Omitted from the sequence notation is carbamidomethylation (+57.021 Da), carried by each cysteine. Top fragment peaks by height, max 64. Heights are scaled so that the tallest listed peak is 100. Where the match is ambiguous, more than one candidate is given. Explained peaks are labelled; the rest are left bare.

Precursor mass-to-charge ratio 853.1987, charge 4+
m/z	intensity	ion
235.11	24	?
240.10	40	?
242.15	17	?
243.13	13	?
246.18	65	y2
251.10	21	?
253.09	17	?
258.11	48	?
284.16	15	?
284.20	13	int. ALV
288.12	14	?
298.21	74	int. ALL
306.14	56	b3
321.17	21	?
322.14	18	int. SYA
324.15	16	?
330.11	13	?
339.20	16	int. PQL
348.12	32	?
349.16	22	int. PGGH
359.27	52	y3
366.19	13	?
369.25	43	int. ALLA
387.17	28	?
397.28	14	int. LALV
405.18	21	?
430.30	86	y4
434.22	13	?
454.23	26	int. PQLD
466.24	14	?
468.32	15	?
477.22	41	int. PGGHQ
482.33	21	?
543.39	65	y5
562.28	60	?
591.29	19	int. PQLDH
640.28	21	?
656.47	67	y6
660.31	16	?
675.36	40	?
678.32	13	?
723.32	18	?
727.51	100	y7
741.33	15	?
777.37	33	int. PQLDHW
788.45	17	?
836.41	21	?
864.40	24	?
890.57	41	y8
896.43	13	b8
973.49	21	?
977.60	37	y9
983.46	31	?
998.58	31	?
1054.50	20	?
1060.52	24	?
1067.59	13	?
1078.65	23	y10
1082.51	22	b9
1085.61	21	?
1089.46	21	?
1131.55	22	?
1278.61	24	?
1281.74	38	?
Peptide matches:
1. FASPQLDHWPVPGGHQYTLEATSYALLALVK (fairly confident)
Monoisotopic mass: 3408.7507 Da
Error: +4.4 ppm
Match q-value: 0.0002
Order not shown by the fragments: F1-S3, P4-H8, P10-A21, V30-K31

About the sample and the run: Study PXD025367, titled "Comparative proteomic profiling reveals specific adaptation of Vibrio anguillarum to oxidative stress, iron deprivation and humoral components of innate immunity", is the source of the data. Digestion protease: trypsin. MS instrument: Q Exactive | fragmentation: HCD.